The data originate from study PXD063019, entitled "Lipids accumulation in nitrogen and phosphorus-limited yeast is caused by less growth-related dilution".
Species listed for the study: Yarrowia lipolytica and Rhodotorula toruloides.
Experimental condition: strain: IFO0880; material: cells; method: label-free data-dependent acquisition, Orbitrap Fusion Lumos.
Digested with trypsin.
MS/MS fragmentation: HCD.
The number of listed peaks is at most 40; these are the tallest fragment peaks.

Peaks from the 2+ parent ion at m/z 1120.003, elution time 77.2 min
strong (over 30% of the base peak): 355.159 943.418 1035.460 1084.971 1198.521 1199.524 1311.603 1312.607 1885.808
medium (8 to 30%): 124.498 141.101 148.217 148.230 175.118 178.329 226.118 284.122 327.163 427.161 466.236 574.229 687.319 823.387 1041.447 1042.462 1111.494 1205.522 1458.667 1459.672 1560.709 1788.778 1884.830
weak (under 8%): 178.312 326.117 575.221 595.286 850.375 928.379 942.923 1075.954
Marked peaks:
- 175.118: y1
- 466.236: y3
- 595.286: y4
- 823.387: y6
- 1035.460: y8
- 1198.521: y9
- 1311.603: y10
- 1458.667: y11
- 1884.830: y14
- 942.923: y14²⁺
- 226.118: b3
- 355.159: b4
- 928.379: b8
- 1041.447: b9
- 1075.954: y17-NH3²⁺
- 141.101: a2
- 327.163: a4
- 1111.494: precursor-NH3²⁺
- 284.122: PGE internal
- 326.117: PC(+125.05) internal
- 427.161: PC(+125.05)T internal
- 574.229: PC(+125.05)TF internal
- 850.375: PC(+125.05)TFIY internal
- 1199.524: y9 M+1
- 1312.607: y10 M+1
- 1459.672: y11 M+1
Sequence: APGEPC(+125.05)TFIYPDEVEQYR 0.99
Modifications: N-ethylmaleimide on C6 | Theoretical neutral mass: 2237.9939 Da | Intensity explained: 70% | Precursor neutral mass: 2237.991 Da